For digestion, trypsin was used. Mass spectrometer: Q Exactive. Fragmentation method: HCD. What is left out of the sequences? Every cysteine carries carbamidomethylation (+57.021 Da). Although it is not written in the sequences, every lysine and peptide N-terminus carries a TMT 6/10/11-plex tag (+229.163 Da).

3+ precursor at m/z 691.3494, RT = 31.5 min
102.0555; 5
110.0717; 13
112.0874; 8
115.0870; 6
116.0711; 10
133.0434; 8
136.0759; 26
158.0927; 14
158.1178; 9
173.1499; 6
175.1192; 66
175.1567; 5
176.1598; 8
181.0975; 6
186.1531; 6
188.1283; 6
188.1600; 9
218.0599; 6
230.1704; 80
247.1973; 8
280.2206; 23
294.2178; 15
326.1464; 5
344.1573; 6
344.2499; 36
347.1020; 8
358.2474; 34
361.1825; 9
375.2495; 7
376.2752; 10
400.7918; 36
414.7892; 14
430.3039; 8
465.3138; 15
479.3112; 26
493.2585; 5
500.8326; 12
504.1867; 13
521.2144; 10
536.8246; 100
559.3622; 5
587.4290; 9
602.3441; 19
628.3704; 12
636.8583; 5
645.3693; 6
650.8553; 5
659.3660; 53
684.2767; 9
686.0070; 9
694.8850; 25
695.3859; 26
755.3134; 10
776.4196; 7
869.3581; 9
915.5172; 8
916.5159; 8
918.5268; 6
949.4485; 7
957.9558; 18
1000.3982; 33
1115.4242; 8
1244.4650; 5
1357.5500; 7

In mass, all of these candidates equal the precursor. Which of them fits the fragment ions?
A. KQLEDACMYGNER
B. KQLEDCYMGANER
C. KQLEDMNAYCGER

C

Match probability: 0.99
Peak identities:
175.1192  y1+
361.1825  y3+
181.0975  y3++
521.2144  y4+
684.2767  y5+
755.3134  y6+
869.3581  y7+
1000.3982  y8+
1115.4242  y9+
1244.4650  y10+
1357.5500  y11+
587.4290  b1+
294.2178  b1++
358.2474  b2++
414.7892  b3++
479.3112  b4++
536.8246  b5++
602.3441  b6++
659.3660  b7++
694.8850  b8++
776.4196  b9++
158.0927  y1-NH3+
344.1573  y3-NH3+
504.1867  y4-NH3+
650.8553  b7-NH3++
218.0599  internal CG
347.1020  internal CGE
102.0555  imm E
112.0874  imm R-NH3
133.0434  imm C(cam)
136.0759  imm Y
230.1704  whole tag
695.3859  b8++ M+1